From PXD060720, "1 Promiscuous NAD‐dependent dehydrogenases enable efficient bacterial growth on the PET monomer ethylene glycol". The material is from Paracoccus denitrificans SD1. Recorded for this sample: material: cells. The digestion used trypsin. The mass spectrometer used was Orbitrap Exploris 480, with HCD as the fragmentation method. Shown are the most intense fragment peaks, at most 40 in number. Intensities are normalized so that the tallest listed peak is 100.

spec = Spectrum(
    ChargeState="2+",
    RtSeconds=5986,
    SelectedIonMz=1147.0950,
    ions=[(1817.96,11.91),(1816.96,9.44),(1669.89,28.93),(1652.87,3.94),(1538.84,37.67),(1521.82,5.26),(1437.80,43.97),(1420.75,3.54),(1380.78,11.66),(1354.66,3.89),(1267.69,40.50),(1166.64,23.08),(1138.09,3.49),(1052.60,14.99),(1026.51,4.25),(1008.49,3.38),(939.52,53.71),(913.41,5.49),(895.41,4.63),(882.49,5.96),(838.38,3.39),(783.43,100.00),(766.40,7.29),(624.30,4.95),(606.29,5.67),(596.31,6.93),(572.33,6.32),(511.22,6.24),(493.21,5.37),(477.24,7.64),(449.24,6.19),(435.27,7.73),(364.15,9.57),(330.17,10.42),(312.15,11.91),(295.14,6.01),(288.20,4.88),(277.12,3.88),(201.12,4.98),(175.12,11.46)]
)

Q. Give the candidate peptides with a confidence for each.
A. LSEFFMTGLTNIGVPNHFIR
Est. probability: 99%
Runners-up: none

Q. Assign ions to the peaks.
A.
783.43: y6
939.52: y8
1437.80: y13
1267.69: y11
1538.84: y14
1669.89: y15
1166.64: y10
1052.60: y9
312.15: b3-H2O
1817.96: y16+i
1380.78: y12
175.12: y1
330.17: b3
364.15: int. SEF
1816.96: y16
435.27: y3
477.24: b4
766.40: y6-NH3
596.31: a5
572.33: y4
511.22: int. SEFF
449.24: a4
295.14: int. FF
882.49: y7
606.29: b5-H2O
913.41: b8
1521.82: y14-NH3
201.12: b2
624.30: b5
288.20: y2
895.41: b8-H2O
1652.87: y15-NH3
1354.66: b12
277.12: int. EF
1420.75: y13-NH3
1138.09: prec-H2O^2
838.38: b7-H2O
1008.49: b9-H2O

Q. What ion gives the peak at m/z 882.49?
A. m/z 882.49 is identified as y7, representing the last 7 residues (VPNHFIR), charge 1+.

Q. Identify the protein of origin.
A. Phosphoribosylaminoimidazole-succinocarboxamide synthase (purC, A1B601), residues 54 to 73.

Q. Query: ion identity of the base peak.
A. The ion y6 gives the peak at m/z 783.43; it corresponds to the last 6 residues (PNHFIR), charge 1+.

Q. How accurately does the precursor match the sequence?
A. The expected m/z is 1147.0935, making the error +1.3 ppm.